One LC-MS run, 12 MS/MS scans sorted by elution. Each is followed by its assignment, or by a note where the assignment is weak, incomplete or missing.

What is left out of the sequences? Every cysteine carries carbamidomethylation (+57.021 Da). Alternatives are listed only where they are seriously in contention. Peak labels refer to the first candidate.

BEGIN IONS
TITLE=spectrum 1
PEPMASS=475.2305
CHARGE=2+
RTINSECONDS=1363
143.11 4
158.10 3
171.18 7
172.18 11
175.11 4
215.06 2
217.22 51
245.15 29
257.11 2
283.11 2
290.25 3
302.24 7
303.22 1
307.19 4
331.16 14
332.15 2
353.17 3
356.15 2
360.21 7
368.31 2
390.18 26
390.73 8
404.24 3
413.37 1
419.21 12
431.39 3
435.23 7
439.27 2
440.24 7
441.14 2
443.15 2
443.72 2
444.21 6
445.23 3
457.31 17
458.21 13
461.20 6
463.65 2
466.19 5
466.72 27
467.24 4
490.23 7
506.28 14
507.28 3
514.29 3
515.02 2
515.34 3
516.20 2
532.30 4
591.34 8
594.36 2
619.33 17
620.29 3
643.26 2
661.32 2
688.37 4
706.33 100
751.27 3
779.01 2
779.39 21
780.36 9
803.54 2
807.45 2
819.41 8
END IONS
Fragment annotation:
mz,ion
307.19,y2 +CK
435.23,y3 +Q
506.28,y4 +A
619.33,y5 +I
779.39,y6 +C
390.18,y6^2+
171.18,b2 +AV
331.16,b3 +C
444.21,b4 +I
515.34,b5 +A
643.26,b6 +Q
143.11,a2
507.28,y4 isotope
620.29,y5 isotope
780.36,y6 isotope
Best hit: AVCIAQCK
Est. probability: 0.99
Chemical formula: C38H68N12O12S2

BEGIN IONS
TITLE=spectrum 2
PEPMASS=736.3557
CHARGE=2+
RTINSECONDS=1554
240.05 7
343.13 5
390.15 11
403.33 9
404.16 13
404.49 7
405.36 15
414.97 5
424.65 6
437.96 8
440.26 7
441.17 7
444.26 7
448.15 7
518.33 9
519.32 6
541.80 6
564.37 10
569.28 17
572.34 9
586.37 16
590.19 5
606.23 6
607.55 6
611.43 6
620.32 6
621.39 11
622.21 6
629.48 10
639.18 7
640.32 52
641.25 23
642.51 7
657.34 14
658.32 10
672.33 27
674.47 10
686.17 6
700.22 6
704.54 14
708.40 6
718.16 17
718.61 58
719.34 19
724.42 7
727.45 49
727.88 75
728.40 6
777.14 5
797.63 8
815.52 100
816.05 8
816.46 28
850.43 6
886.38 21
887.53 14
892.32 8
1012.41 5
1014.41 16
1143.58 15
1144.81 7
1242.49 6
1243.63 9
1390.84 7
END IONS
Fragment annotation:
mz,ion
390.15,y4
518.33,y6 +GA
718.61,y8 +AE
815.52,y9 +P
886.38,y10 +A
1014.41,y11 +Q
1143.58,y12 +E
572.34,y12^2+
1242.49,y13 +V
672.33,y14^2+ +T
586.37,b5
657.34,b6 +A
444.26,y5-17
700.22,y8-18
440.26,b4-18
441.17,b4-17
569.28,b5-17
639.18,b6-18
640.32,b6-17
629.48,a6 or y7-18
727.45,precursor-18^2+
641.25,b6-17 isotope
887.53,y10 isotope
Best hit: QTVEQAPAEGAGSAR
Est. probability: 0.99
Chemical formula: C59H98N20O24

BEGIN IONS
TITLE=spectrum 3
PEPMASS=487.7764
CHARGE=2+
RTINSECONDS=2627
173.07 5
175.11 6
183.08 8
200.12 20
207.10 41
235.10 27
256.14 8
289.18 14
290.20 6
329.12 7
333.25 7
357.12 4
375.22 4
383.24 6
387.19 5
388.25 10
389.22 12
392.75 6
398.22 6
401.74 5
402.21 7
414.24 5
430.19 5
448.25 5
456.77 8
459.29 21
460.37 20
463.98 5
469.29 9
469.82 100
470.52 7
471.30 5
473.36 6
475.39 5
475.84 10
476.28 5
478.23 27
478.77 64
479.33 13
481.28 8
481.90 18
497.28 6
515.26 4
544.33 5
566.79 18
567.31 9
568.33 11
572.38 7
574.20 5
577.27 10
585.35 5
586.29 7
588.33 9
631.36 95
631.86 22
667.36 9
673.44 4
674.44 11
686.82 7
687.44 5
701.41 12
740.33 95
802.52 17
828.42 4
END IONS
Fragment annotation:
mz,ion
389.22,y3 +ELK
588.33,y5 +QA
701.41,y6 +L
802.52,y7 +T
173.07,b2 +AT
387.19,b4 +TL
515.26,b5 +Q
586.29,b6 +A
828.42,b8 +EL
256.14,b3-18
497.28,b5-18
568.33,b6-18
478.77,precursor-18^2+
Best hit: ATTLQAELK
Est. probability: 0.99
Chemical formula: C42H75N11O15

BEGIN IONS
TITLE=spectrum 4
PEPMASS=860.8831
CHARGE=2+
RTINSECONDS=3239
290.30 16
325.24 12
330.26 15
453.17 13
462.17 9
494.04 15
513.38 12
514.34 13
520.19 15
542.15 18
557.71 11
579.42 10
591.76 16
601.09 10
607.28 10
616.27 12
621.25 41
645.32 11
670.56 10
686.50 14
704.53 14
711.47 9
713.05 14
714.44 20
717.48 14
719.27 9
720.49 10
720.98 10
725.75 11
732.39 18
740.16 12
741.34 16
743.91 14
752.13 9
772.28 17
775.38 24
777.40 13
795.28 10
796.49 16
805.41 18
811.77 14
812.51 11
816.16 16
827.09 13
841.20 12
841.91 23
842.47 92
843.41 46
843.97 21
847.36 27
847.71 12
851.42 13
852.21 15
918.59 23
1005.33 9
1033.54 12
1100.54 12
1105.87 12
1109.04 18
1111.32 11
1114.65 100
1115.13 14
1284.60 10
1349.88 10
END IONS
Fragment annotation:
mz,ion
520.19,y4
621.25,y5 +T
1114.65,y10
607.28,b5
1100.54,b10
1284.60,b12-18
Best hit: TSECEPPSVITTDER
Est. probability: 0.90
Chemical formula: C69H113N19O30S

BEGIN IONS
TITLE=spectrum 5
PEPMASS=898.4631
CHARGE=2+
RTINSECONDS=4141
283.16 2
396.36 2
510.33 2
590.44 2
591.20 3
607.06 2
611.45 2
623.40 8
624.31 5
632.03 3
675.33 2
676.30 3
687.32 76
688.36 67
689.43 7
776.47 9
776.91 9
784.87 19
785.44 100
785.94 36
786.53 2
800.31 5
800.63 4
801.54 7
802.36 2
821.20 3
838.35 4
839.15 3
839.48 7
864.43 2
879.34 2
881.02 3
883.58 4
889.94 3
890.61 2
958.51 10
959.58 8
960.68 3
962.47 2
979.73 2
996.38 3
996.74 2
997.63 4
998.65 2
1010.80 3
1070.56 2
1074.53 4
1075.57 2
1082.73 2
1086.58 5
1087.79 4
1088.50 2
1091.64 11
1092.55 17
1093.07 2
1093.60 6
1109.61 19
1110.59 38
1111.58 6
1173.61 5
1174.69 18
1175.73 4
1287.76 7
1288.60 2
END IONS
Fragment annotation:
mz,ion
687.32,y6
800.31,y7 +L
958.51,y9 +GT
1086.58,y10 +Q
1173.61,y11 +S
784.87,y15^2+
510.33,b5
623.40,b6 +L
838.35,b8 +SQ
996.38,b10 +GT
1109.61,b11 +L
883.58,y8-18
1091.64,b11-18
1092.55,b11-17
Best hit: INPGQLSQGTLPGTQER
Est. probability: 0.99
Chemical formula: C75H126N24O27

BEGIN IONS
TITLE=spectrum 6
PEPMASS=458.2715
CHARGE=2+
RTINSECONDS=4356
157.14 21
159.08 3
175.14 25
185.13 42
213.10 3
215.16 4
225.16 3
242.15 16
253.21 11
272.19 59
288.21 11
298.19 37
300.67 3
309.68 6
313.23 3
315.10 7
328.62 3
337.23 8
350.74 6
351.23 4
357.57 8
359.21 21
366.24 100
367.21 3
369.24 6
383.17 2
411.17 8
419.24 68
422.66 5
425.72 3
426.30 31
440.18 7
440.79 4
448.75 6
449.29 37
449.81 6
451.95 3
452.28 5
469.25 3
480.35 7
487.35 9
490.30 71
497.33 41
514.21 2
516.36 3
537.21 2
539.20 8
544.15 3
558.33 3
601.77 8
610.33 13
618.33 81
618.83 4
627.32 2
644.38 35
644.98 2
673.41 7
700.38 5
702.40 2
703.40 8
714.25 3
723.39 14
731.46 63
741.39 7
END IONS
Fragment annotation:
mz,ion
175.14,y1 +R
272.19,y2 +P
419.24,y3 +F
490.30,y4 +A
618.33,y5 +Q
731.46,y6 +L
366.24,y6^2+
185.13,b2 +AL
298.19,b3 +L
426.30,b4 +Q
497.33,b5 +A
644.38,b6 +F
741.39,b7 +P
480.35,b5-17
627.32,b6-17
723.39,b7-18
157.14,a2 or y1-18
449.29,precursor-18^2+
Best hit: ALLQAFPR
Est. probability: 0.99
Chemical formula: C43H70N12O10

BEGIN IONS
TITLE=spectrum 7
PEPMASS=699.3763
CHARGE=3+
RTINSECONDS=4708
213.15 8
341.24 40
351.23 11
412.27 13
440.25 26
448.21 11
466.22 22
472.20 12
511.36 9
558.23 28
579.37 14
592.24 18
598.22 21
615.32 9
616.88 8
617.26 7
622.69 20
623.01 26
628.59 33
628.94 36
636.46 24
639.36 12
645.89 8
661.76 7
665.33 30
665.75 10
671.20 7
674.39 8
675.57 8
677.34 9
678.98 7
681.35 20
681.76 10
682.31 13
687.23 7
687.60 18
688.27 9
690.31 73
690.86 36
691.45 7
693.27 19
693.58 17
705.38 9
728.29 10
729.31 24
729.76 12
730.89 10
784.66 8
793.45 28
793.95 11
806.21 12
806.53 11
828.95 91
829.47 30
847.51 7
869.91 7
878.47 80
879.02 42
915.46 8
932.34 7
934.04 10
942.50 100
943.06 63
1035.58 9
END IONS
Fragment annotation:
mz,ion
448.21,y4
579.37,y5 +M
636.46,y6 +G
806.53,y8 +GL
472.20,y9^2+ +H
558.23,y11^2+ +AT
615.32,y12^2+ +L
665.33,y13^2+ +T
729.31,y14^2+ +Q
793.45,y15^2+ +Q
828.95,y16^2+ +A
878.47,y17^2+ +V
942.50,y18^2+ +Q
628.94,y18^3+
661.76,y19^3+ +V
213.15,b2 +LV
341.24,b3 +Q
440.25,b4 +V
511.36,b5 +A
639.36,b6 +Q
645.89,b12^2+
674.39,b13^2+ +G
412.27,a4
693.58,precursor-18^3+
Best hit: LVQVAQQTLATHGLGMSSVR
Est. probability: 0.99
Chemical formula: C89H154N28O28S

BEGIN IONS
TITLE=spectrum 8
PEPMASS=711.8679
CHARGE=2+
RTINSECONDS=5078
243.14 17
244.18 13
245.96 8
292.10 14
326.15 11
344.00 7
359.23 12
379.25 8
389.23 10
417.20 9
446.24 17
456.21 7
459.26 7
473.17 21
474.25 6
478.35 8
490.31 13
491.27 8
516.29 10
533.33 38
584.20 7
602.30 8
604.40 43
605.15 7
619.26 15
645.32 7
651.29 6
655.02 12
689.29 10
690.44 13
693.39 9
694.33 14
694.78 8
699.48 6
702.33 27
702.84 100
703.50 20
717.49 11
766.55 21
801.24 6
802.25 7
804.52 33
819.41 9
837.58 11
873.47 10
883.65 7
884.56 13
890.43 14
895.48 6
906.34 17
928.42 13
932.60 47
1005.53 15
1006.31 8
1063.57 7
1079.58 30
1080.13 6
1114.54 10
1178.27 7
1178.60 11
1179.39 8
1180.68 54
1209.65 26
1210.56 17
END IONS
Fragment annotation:
mz,ion
359.23,y3 +IAR
446.24,y4 +S
533.33,y5 +S
604.40,y6 +A
717.49,y7 +L
804.52,y8 +S
932.60,y9 +Q
1079.58,y10 +F
1180.68,y11 +T
655.02,y12^2+ +Q
243.14,b2 +NQ
491.27,b4 +TF
619.26,b5 +Q
819.41,b7 +SL
890.43,b8 +A
516.29,y5-17
699.48,y7-18
326.15,b3-18
473.17,b4-18
602.30,b5-17
689.29,b6-17
873.47,b8-17
702.84,precursor-18^2+
Best hit: NQTFQSLASSIAR
Est. probability: 0.99
Chemical formula: C60H99N19O21

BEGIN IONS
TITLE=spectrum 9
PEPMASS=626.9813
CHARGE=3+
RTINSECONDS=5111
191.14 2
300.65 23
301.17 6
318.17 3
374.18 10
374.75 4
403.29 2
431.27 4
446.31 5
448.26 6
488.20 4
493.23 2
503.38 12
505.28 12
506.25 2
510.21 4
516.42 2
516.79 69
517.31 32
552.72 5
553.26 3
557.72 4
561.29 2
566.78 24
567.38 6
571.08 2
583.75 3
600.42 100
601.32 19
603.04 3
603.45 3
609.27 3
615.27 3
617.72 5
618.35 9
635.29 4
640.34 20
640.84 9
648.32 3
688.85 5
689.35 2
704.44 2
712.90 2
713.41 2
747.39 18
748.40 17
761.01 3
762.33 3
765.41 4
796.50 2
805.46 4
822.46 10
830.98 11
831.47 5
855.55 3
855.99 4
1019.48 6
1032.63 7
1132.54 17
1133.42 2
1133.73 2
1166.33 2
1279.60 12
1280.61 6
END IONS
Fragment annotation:
mz,ion
446.31,y4
503.38,y5 +G
600.42,y6 +P
300.65,y6^2+
747.39,y7 +F
374.18,y7^2+
830.98,y15^2+
704.44,b6
1019.48,b9 +GEE
1132.54,b10 +I
566.78,b10^2+
1279.60,b11 +F
640.34,b11^2+
688.85,b12^2+ +P
761.01,b14^2+ +GS
796.50,b15^2+ +A
191.14,a2
601.32,y6 isotope
1133.42,b10 isotope
1280.61,b11 isotope
Best hit: AFDDVRGEEIFPGSAIR
Est. probability: 0.99
Chemical formula: C83H127N23O27

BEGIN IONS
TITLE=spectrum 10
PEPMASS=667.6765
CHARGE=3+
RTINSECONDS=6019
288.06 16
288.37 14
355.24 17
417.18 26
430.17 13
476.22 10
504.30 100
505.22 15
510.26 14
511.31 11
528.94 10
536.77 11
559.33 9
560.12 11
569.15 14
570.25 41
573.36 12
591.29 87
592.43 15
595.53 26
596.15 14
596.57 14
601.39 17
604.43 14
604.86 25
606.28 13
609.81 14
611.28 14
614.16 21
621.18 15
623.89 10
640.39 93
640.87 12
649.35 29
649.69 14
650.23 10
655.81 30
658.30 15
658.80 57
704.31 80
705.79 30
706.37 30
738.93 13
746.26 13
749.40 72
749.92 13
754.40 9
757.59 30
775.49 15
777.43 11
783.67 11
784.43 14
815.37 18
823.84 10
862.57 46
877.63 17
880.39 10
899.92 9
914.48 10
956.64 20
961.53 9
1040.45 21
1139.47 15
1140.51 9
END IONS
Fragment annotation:
mz,ion
288.06,y2 +LR
417.18,y3 +E
504.30,y4 +S
591.29,y5 +S
704.31,y6 +L
775.49,y7 +A
862.57,y8 +S
961.53,y9 +V
609.81,y12^2+ +ADA
823.84,y18^2+
355.24,b4
1040.45,b13
1139.47,b14 +V
570.25,b14^2+
649.35,b16^2+ +SA
705.79,b17^2+ +L
749.40,b18^2+ +S
476.22,b12-18^2+
640.39,b16-18^2+
505.22,y4 isotope
592.43,y5 isotope
1140.51,b14 isotope
Best hit: LAAVGAADGGADAVSALSSELR
Est. probability: 0.90
Chemical formula: C83H141N25O32

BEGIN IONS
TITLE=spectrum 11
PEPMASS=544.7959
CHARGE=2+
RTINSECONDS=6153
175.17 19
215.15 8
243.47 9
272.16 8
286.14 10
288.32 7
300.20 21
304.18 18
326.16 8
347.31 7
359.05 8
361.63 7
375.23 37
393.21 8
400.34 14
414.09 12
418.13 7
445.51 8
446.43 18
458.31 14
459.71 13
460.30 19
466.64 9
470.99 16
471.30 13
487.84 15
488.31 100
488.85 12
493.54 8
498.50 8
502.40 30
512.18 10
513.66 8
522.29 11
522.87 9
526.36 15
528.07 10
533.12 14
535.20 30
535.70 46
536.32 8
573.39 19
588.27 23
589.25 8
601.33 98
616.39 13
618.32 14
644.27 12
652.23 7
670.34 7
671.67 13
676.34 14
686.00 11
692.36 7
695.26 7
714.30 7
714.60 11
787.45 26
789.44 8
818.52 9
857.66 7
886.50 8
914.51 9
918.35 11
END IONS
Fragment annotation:
mz,ion
175.17,y1 +R
304.18,y2 +E
375.23,y3 +A
488.31,y4 +L
787.45,y6 +WL
918.35,y7 +M
459.71,y7^2+
714.30,b6
914.51,b8 +AE
286.14,y2-18
471.30,y4-17
573.39,a5
886.50,a8
601.33,y5 or b5
535.70,precursor-18^2+
Best hit: LGMWLLAER
Est. probability: 0.99
Chemical formula: C50H81N13O12S

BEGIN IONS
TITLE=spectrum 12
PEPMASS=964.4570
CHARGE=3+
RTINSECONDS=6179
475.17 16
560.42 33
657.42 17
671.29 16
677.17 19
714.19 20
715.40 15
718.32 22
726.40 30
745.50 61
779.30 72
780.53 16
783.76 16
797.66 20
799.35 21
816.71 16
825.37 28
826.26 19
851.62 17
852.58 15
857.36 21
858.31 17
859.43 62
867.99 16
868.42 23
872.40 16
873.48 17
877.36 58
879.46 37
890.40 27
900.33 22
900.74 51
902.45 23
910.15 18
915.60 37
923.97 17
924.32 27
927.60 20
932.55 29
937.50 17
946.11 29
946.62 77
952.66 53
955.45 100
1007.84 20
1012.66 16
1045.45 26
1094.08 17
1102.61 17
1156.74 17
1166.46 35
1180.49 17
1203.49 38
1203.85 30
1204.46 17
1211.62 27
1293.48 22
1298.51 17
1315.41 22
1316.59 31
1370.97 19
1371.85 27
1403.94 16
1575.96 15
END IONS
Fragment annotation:
mz,ion
560.42,y6
745.50,y9 +GGA
859.43,y10 +N
1045.45,y11 +W
1203.49,y13 +GT
1316.59,y14 +I
1211.62,y24^2+
873.48,b16^2+
923.97,b17^2+ +T
1102.61,b20^2+ +WNG
1166.46,b22^2+ +GA
671.29,y8-17
1371.85,y27-18^2+
825.37,b7-18
779.30,b14-18^2+
902.45,a8
826.26,b7-18 isotope
Best hit: MIPQEPM(+15.99)SLVM(+15.99)NTAIGTWNGGAGALDGK
Est. probability: 0.40
Alternatives: M(+15.99)IPQEPM(+15.99)SLVMNTAIGTWNGGAGALDGK [0.25]; M(+15.99)IPQEPMSLVM(+15.99)NTAIGTWNGGAGALDGK [0.25]
These differ only in where the modification sits.

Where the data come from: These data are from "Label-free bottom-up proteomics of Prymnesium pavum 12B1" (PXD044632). The biological source of the sample is Prymnesium parvum. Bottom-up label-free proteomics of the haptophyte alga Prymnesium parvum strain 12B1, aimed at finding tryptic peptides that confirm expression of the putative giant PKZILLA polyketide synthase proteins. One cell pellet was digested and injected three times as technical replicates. Experimental condition: strain: 12B1; material: lyophilized cell pellet; extract: tryptic peptides (urea/SDS lysate). Protease: trypsin. The measurements used Orbitrap Fusion as the mass spectrometer and CID for fragmentation. Fragments were measured at unit resolution, so match them within 0.5 m/z.